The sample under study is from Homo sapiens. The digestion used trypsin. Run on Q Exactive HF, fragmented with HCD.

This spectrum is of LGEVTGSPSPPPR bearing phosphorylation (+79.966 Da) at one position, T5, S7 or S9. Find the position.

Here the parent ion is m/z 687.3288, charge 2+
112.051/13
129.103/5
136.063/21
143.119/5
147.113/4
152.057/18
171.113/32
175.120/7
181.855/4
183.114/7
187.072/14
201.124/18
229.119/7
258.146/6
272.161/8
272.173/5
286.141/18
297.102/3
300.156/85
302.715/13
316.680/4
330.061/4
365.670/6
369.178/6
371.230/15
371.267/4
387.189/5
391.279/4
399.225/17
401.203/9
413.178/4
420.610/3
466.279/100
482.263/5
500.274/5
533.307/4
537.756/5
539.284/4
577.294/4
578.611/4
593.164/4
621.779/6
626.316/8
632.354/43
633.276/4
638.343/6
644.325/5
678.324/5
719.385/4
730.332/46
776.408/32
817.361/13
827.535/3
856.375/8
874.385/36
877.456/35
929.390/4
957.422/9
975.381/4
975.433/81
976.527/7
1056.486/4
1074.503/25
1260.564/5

The site is S9, and the peptide is written LGEVTGSPS[+79.9663]PPPR. y6²⁺ at 365.670, b7 at 644.325 and y6 at 730.332 can be explained by S9 but not by S7. Putting the modification on S9 matches y6 at 730.332, y7 at 817.361 and y8 at 874.385; putting it on T5 does not.

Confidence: secure, 99%
Marked peaks: 466.279 [y4]; 300.156 [b3]; 975.433 [y9]; 730.332 [y6]; 632.354 [y6-H3PO4]; 874.385 [y8]; 877.456 [y9-H3PO4]; 171.113 [b2]; 776.408 [y8-H3PO4]; 1074.503 [y10]; 286.141 [internal GEV]; 201.124 [internal VT]; 399.225 [b4]; 371.230 [a4]; 187.072 [internal GE]; 817.361 [y7]; 957.422 [y9-H2O]; 856.375 [y8-H2O]; 626.316 [b7-H2O]; 272.161 [a3]; 976.527 [y10-H3PO4]; 183.114 [internal VT-H2O]; 175.120 [y1]; 229.119 [internal EV]; 365.670 [y6²⁺]; 621.779 [y12-H2O²⁺]; 258.146 [internal VTG]; 638.343 [p-H3PO4²⁺]; 500.274 [b5]; 482.263 [b5-H2O]; 537.756 [y10²⁺]; 387.189 [internal GEVT]; 644.325 [b7]; 143.119 [a2]; 1260.564 [y12]; 272.173 [y2]; 678.324 [p-H2O²⁺]; 1056.486 [y10-H2O]; 719.385 [y7-H3PO4]; 316.680 [y6-H3PO4²⁺]; 633.276 [y5]; 539.284 [b6-H2O]